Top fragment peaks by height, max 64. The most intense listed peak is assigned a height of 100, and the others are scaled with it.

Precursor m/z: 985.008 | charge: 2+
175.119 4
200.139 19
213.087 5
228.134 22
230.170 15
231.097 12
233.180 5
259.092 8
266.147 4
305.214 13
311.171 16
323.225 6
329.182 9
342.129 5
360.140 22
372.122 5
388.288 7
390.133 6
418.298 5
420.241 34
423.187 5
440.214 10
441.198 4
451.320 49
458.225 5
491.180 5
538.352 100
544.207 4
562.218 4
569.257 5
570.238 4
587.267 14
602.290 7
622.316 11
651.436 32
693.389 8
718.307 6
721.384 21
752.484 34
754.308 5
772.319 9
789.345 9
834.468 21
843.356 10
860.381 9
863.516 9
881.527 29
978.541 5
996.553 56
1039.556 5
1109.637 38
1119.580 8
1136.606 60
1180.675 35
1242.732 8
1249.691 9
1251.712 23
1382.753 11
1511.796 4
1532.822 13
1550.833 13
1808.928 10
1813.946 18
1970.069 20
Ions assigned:
| m/z | ion |
|---|---|
| 451.320 | y1 |
| 538.352 | y2 |
| 651.436 | y3 |
| 752.484 | y4 |
| 881.527 | y5 |
| 996.553 | y6 |
| 1109.637 | y7 |
| 1180.675 | y8 |
| 1251.712 | y9 |
| 1382.753 | y10 |
| 1511.796 | y11 |
| 228.134 | b2 |
| 329.182 | b3 |
| 458.225 | b4 |
| 587.267 | b5 |
| 718.307 | b6 |
| 789.345 | b7 |
| 860.381 | b8 |
| 863.516 | y5-H2O |
| 978.541 | y6-H2O |
| 311.171 | b3-H2O |
| 440.214 | b4-H2O |
| 441.198 | b4-NH3 |
| 569.257 | b5-H2O |
| 570.238 | b5-NH3 |
| 772.319 | b7-NH3 |
| 843.356 | b8-NH3 |
| 200.139 | a2 |
| 213.087 | internal TE-H2O |
| 231.097 | internal TE |
| 259.092 | internal EE |
| 342.129 | internal TEE-H2O |
| 360.140 | internal TEE |
| 372.122 | internal EEM-H2O |
| 390.133 | internal EEM |
| 491.180 | internal TEEM |
| 305.214 | cleaved tag |
Top candidate: NLTEEMAALDETISK(tmtpro) (0.99)
Modifications: a TMTpro tag on K15
Molecular formula: C77[13C]7H142N18[15N]2O31S
Bond coverage: 13 of 14
Protein match: Myosin heavy chain, cardiac muscle isoform isoform X3 (LOC103050634, A0A9F2QWV4)
Position in protein: 1067-1081
Protein's organism: Python bivittatus
Neutral mass: 1968.001 Da

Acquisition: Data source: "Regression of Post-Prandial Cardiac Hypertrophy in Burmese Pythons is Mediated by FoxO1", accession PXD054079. Taxonomy: Python bivittatus. Recorded for this sample: material: heart ventricle tissue; mixed: pooled feeding timepoints (TMT multiplex). Proteolytic enzyme: trypsin. Instrument = Q Exactive HF-X. Peaks come from MaxQuant's processed lists, in which most multiply charged fragments are given as 1+.